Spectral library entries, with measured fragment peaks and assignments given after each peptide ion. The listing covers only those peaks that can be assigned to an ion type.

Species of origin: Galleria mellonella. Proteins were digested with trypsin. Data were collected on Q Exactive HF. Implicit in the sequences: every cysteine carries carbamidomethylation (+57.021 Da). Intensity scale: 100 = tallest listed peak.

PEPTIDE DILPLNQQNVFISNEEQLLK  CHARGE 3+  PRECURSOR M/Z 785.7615
201.124 100 a2
229.119 88 b2
260.198 13 y2
325.188 15 int PLN
342.206 21 b3
373.282 11 y3
453.247 11 int PLNQ
501.340 11 y4
581.303 14 int PLNQQ
695.346 25 int PLNQQN
759.425 14 y6
873.467 25 y7
960.498 66 y8
1036.544 10 b9
1056.548 11 y9-NH3
1073.581 34 y9
1135.612 16 b10
1220.656 59 y10
1319.719 19 y11
Probability: 0.99

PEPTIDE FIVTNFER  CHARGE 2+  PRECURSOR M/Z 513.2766
201.124 3 int VT
216.098 3 int TN
233.165 66 a2
234.124 2 int NF-CO
249.124 1 int FE-CO
261.160 18 b2
262.119 1 int NF
277.119 2 int FE
287.135 2 y2-NH3
297.156 2 int VTN-H2O
304.162 2 y2
315.168 2 int VTN
363.167 1 int TNF
451.230 4 y3
548.247 4 y4-NH3
565.273 10 y4
649.294 3 y5-NH3
666.322 43 y5
747.380 5 y6-H2O
765.390 100 y6
878.474 8 y7
Probability: 0.99

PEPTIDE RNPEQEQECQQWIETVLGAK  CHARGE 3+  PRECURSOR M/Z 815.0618
201.124 25 y2-NH3
240.098 21 int EQ-H2O
258.108 16 int EQ
271.152 47 b2
275.172 49 y3
289.096 25 int CQ
388.256 53 y4
417.156 16 int CQQ
487.325 16 y5
497.248 49 b4
506.229 14 b8^2
588.375 36 y6
625.306 72 b5
699.405 13 y7-H2O
714.299 23 b11^2
717.418 83 y7
726.350 22 a6
754.349 66 b6
807.342 21 b12^2
830.501 100 y8
882.407 60 b7
983.457 36 a8
1011.451 86 b8
1016.583 83 y9
1127.611 23 y10-NH3
1171.478 23 b9
1271.547 18 a10
1299.532 28 b10
1427.609 24 b11
Probability: 0.99

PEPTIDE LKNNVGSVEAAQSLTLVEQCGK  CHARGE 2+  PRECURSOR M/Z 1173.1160
204.135 10 y2
229.094 27 int NN
328.162 21 int NNV
356.232 13 b3
364.165 54 y3
385.182 10 int NNVG
470.275 12 b4
474.216 18 y4-H2O
475.201 25 y4-NH3
492.226 44 y4
541.347 20 a5
552.315 15 b5-NH3
569.344 34 b5
603.258 20 y5-H2O
621.266 100 y5
720.333 48 y6
795.438 10 b8-NH3
812.471 12 b8
813.460 9 b16^2
833.419 41 y7
934.471 56 y8
941.499 12 b9
1012.549 21 b10
1047.563 12 y9
1116.576 9 y21^2
1134.592 27 y10
1164.603 10 parent-NH3^2
1211.634 14 b12
1262.643 19 y11
1298.657 11 b13
1333.680 34 y12
1404.718 35 y13
1411.761 11 b14
1512.825 9 b15
1533.756 37 y14
1632.821 17 y15
1719.828 9 y16
1724.932 14 b17
1776.884 54 y17
Probability: 0.99

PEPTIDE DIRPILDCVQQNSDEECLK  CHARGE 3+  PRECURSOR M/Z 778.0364
201.124 19 a2
228.135 7 int VQ
229.119 9 b2
257.125 7 int QQ
260.198 10 y2
276.065 8 int DC
385.220 29 b3
388.165 5 y6-H2O^2
412.235 8 b7^2
420.228 29 y3
439.257 7 int PILD
492.252 10 b8^2
531.261 6 y4-H2O
549.271 23 y4
552.737 7 y9-H2O^2
567.363 8 a5
595.358 48 b5
616.767 13 y10-H2O^2
660.305 6 y5-H2O
678.314 25 y5
680.446 7 a6
708.442 51 b6
793.340 19 y6
823.469 100 b7
880.371 45 y7
955.503 10 a8
977.387 13 y8-NH3
983.499 85 b8
994.416 59 y8
1054.575 46 a9
1082.570 43 b9
1104.463 14 y9-H2O
1105.452 46 y9-NH3
1122.477 28 y9
1182.637 7 a10
1210.629 27 b10
1232.519 5 y10-H2O
1233.504 28 y10-NH3
1250.529 17 y10
1338.690 6 b11
Probability: 0.99

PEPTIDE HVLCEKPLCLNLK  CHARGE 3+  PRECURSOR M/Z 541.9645
200.140 15 int LN-CO
209.140 100 a2
228.134 18 int LN
237.135 95 b2
246.128 14 int LC-CO
260.197 14 y2
274.122 26 int LC
290.081 14 int CE
332.210 33 b3-H2O
350.220 21 b3
374.238 17 y3
388.166 16 int CLN
403.167 11 int LCE
429.250 30 y7^2
484.257 14 int PLCL
487.325 12 y4
510.254 18 b4
569.279 16 b9^2
598.307 16 int PLCLN
611.300 10 a5
637.832 13 y10^2
639.292 26 b5
647.361 22 y5
694.373 19 y11^2
711.383 13 int PLCLNL
743.910 9 y12^2
760.446 21 y6
767.389 17 b6
840.468 9 y7-NH3
857.494 93 y7
1114.636 11 y9
Probability: 0.99